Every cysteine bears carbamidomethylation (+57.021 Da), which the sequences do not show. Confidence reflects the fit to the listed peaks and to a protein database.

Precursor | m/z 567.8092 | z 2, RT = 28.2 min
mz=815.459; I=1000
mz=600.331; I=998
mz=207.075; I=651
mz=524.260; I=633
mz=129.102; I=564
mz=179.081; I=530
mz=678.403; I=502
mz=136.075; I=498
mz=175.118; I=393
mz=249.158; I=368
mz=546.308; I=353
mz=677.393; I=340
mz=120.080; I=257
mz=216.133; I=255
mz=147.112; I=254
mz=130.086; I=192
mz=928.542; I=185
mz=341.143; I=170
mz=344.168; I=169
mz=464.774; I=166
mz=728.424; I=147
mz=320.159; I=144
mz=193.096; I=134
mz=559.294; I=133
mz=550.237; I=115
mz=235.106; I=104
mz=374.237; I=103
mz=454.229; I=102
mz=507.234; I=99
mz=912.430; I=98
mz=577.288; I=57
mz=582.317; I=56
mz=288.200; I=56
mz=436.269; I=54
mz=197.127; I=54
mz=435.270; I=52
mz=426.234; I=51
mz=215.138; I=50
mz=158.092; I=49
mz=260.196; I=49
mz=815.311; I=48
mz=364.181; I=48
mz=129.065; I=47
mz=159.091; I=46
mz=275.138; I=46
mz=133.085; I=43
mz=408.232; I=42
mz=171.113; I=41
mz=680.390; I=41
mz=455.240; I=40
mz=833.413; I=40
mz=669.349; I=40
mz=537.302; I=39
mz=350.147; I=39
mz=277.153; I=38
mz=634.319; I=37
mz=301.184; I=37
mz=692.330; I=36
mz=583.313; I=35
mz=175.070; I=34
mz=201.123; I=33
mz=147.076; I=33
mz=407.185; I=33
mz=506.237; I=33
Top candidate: (+43.01)-YISKPENLK 99%
PTMs: carbamylation on the N-terminus; Molecular formula: C51H83N13O16; Calculated monoisotopic mass: 1133.6081 Da; Bonds covered: 7 of 8; Neutral mass: 1133.604 Da; Order taken from the database: P5-E6
Peak annotations:
815.459	y7
600.331	y5
207.075	b1
129.102	y1-H2O
179.081	a1
136.075	Imm-Y
216.133	int SK
147.112	y1
130.086	y1-NH3
928.542	y8
341.143	int PEN
464.774	y8²⁺
728.424	y6
320.159	b2
559.294	prec-NH3²⁺
374.237	y3
454.229	int PENL
582.317	y5-H2O
260.196	y2
408.232	y7²⁺
201.123	int IS

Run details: Biological source: Homo sapiens. The peptides result from digestion with trypsin. These are HCD spectra.